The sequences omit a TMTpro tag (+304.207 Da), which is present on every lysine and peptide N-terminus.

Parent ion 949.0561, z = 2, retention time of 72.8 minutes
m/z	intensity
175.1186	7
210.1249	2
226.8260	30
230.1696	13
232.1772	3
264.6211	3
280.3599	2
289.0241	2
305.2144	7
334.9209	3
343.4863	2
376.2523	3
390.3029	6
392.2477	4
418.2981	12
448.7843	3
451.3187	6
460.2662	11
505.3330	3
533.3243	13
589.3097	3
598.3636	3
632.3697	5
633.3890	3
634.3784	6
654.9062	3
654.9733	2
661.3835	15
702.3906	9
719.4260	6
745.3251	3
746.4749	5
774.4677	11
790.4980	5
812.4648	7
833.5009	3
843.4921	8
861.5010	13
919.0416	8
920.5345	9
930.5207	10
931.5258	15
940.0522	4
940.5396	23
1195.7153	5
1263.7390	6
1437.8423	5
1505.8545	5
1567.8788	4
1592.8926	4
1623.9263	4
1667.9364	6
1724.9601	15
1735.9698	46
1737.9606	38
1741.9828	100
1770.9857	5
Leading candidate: SIEKELEWVR
P(correct): 99%
Mods: only the fixed ones
Molecular formula: C74[13C]14H143N17[15N]4O24
Calculated monoisotopic mass: 1896.0966 Da
Precursor mass error: +0.6 ppm
Matched intensity: 23%
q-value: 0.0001
Precursor neutral mass: 1896.098 Da
Residues whose order the peaks leave open: K4-E5
Assigned peaks: precursor-NH3^2+ 940.5396, y3 460.2662, y5 702.3906, b8^2+ 812.4648, y1 175.1186, tag ion 305.2144, b7^2+ 719.4260, y7 1263.7390, b3 634.3784, b7 1437.8423, y9 1505.8545, b5 1195.7153, y7^2+ 632.3697, b8 1623.9263, b1 392.2477, precursor-H2O^2+ 940.0522, b2 505.3330, y4 589.3097, b6^2+ 654.9062, b5^2+ 598.3636

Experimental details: Proteins were proteolysed with trypsin. The mass spectrometer was Orbitrap Fusion Lumos.